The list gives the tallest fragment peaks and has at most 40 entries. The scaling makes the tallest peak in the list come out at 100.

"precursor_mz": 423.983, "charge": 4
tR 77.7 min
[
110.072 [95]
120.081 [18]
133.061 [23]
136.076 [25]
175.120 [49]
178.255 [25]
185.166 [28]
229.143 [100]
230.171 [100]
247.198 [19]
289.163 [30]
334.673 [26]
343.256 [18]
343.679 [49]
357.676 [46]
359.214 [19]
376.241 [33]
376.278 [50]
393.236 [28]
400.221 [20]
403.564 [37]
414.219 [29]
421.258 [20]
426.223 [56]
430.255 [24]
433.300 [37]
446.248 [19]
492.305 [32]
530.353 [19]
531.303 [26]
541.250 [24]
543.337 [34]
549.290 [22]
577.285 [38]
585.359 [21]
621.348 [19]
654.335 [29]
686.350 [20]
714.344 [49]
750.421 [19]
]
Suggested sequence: [+229.1629]-EW[+31.9898]HLVILDHNR 90%
Mods: a TMT 6/10/11-plex tag on the N-terminus and dioxidation on W2 | Molecular formula: C73[13C]4H118N21[15N]O21 | Matched intensity: 44% | Backbone bonds with an ion: 9 of 10 | From protein: Iron-sulfur cluster binding protein (Dhaf_3260, B8G1M6) | Position in protein: 287-297 | Species: Desulfitobacterium hafniense | Precursor neutral mass: 1691.903 Da | Order not shown by the fragments: V5-I6
Labelled peaks: 175.120 [y1]; 289.163 [y2]; 426.223 [y3]; 541.250 [y4]; 654.335 [y5]; 359.214 [b1]; 577.285 [b2]; 714.344 [b3]; 357.676 [b3++]; 414.219 [b4++]; 549.290 [a2]; 686.350 [a3]; 110.072 [immonium H]; 230.171 [intact tag]

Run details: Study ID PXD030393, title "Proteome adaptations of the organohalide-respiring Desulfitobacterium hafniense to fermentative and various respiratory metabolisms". This one is from Desulfitobacterium hafniense DCB-2. The sample: strain: DCB-2; material: cells; extract: OFF-Gel peptide fraction; fraction: 07. Proteins were proteolysed with trypsin. Setup: Orbitrap Fusion Lumos, HCD.